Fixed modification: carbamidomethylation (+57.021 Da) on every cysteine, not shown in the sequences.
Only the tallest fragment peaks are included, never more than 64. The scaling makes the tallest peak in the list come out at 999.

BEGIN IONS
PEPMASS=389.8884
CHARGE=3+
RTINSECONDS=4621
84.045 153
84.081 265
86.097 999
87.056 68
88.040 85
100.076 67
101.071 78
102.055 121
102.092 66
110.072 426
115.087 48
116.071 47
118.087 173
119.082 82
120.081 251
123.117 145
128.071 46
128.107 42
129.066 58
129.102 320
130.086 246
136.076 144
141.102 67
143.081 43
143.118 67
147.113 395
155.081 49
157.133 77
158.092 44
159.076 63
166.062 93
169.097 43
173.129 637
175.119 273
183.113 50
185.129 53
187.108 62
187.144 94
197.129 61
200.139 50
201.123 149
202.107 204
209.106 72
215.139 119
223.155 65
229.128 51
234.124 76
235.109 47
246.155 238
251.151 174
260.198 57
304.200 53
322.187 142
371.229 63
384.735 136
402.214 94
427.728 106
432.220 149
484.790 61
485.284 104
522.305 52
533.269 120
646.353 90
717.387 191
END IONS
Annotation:
y1: 175.119
y2: 246.155
y4: 432.220
y5: 533.269
y6: 646.353
y7: 717.387
y8(2+): 427.728
b2: 201.123
b5: 522.305
y1-NH3: 158.092
y2-NH3: 229.128
b2-H2O: 183.113
a2: 173.129
internal-AL-CO: 157.133
internal-TG: 159.076
internal-AL: 185.129
internal-LT-CO: 187.144
internal-LT-H2O: 197.129
internal-HA: 209.106
internal-LT: 215.139
internal-LH-CO: 223.155
internal-LH: 251.151
internal-LHA: 322.187
imm. E-H2O: 84.045
imm. L/I: 86.097
imm. E: 102.055
imm. H: 110.072
Rank 1: SLLHALTGEAR
Estimated confidence: confident, 99%
Modified residues: none | Molecular formula: C50H86N16O16 | Theoretical neutral mass: 1166.6408 Da | Error: +2.2 ppm | Share of listed intensity explained: 54% | Measured neutral mass: 1166.643 Da | Residues the ladder does not order: S1-L2, G8-E9

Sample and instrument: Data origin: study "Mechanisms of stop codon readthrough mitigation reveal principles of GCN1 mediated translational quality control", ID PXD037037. Organisms in this study: Caenorhabditis elegans and Homo sapiens. Proteolysis: trypsin. Note that the data were acquired on Q Exactive HF with HCD fragmentation.